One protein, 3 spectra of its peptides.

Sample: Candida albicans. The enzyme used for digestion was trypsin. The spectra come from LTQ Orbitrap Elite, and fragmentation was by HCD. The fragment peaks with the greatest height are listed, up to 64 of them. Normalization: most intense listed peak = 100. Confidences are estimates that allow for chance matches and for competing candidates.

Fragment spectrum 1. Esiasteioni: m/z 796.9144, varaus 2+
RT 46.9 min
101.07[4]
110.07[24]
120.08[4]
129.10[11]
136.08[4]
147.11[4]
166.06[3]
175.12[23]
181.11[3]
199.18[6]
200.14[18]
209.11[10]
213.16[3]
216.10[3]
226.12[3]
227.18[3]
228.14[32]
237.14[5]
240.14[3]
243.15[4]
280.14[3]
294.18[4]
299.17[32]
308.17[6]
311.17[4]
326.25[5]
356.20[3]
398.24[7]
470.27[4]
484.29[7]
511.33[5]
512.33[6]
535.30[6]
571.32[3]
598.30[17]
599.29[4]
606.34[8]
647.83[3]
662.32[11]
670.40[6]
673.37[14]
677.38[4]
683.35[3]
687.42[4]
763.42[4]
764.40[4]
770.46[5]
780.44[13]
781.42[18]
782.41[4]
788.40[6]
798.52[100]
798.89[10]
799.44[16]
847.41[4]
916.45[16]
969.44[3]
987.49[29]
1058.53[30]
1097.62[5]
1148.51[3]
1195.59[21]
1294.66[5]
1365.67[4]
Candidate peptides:
1) NIAVHAAGADAAIQDR - 99%
Fragment annotation: {"175.12": "y1", "673.37": "y6", "788.40": "y7", "916.45": "y9", "987.49": "y10", "1058.53": "y11", "1195.59": "y12", "598.30": "y12 2+", "1294.66": "y13", "647.83": "y13 2+", "683.35": "y14 2+", "228.14": "b2", "299.17": "b3", "398.24": "b4", "535.30": "b5", "606.34": "b6", "677.38": "b7", "200.14": "a2", "181.11": "internal-HA-CO", "209.11": "internal-HA", "237.14": "internal-VH", "280.14": "internal-HAA", "308.17": "internal-AVH", "101.07": "Q immonium", "110.07": "H immonium"}

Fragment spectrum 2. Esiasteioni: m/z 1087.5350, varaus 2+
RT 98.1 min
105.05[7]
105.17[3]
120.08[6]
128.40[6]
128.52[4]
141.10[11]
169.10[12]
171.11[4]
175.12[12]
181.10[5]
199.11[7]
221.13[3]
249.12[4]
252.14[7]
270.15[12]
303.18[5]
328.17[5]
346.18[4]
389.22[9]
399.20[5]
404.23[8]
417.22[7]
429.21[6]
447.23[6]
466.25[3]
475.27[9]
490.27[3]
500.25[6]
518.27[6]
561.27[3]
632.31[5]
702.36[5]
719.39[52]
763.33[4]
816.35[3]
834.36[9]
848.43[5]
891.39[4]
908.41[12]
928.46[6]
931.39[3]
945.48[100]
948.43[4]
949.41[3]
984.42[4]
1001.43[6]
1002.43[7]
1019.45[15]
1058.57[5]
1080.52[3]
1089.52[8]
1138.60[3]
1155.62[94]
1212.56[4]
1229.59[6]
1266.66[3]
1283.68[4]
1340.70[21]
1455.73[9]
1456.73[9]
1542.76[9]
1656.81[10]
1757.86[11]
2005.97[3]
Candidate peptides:
1) APTFTNSN[Deamidated]GQPIPEPFATQR - 99%
Fragment annotation: {"175.12": "y1", "303.18": "y2", "404.23": "y3", "475.27": "y4", "719.39": "y6", "848.43": "y7", "945.48": "y8", "1058.57": "y9", "1155.62": "y10", "1283.68": "y11", "1340.70": "y12", "1455.73": "y13", "1542.76": "y14", "1656.81": "y15", "1757.86": "y16", "2005.97": "y18", "169.10": "b2", "270.15": "b3", "417.22": "b4", "518.27": "b5", "632.31": "b6", "834.36": "b8", "891.39": "b9", "1019.45": "b10", "1229.59": "b12", "702.36": "y6-NH3", "928.46": "y8-NH3", "1138.60": "y10-NH3", "1266.66": "y11-NH3", "252.14": "b3-H2O", "399.20": "b4-H2O", "500.25": "b5-H2O", "816.35": "b8-H2O", "1001.43": "b10-H2O", "1002.43": "b10-NH3", "1212.56": "b12-NH3", "141.10": "a2", "389.22": "a4", "490.27": "a5", "171.11": "internal-PT-CO", "181.10": "internal-PT-H2O", "199.11": "internal-PT", "221.13": "internal-TF-CO", "249.12": "internal-TF", "328.17": "internal-PTF-H2O", "346.18": "internal-PTF", "447.23": "internal-PTFT", "561.27": "internal-PTFTN", "120.08": "F immonium", "1456.73": "y13 M+1"}

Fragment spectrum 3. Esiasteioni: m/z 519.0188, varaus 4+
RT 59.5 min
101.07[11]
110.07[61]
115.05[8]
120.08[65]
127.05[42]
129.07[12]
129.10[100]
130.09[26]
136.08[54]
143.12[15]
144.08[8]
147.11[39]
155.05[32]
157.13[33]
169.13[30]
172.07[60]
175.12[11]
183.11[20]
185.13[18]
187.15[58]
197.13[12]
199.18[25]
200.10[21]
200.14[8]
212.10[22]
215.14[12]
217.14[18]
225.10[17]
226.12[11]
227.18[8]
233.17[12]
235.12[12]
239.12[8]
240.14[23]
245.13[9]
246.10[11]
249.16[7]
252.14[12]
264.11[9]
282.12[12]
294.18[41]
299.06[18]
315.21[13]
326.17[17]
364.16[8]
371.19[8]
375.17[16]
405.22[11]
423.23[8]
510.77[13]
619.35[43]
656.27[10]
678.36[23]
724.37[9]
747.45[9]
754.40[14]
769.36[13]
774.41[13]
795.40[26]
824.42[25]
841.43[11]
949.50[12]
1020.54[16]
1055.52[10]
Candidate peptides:
1) GNLGSHPNYLASDKPVEFK - 99%
Fragment annotation: {"147.11": "y1", "294.18": "y2", "423.23": "y3", "619.35": "y5", "747.45": "y6", "949.50": "y8", "1020.54": "y9", "510.77": "y9 2+", "754.40": "y13 2+", "172.07": "b2", "129.10": "y1-H2O", "130.09": "y1-NH3", "405.22": "y3-H2O", "155.05": "b2-NH3", "144.08": "a2", "264.11": "internal-GSH-H2O", "282.12": "internal-GSH", "326.17": "internal-PVE", "375.17": "internal-PNY", "110.07": "H immonium", "120.08": "F immonium", "136.08": "Y immonium"}

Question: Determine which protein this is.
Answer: Peroxisomal catalase (CAT1, O13289).

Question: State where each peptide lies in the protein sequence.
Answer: APTFTNSNGQPIPEPFATQR (2-21), GNLGSHPNYLASDKPVEFK (375-393), NIAVHAAGADAAIQDR (443-458).

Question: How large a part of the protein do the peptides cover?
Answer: 11% of the protein: 55 of 485 residues.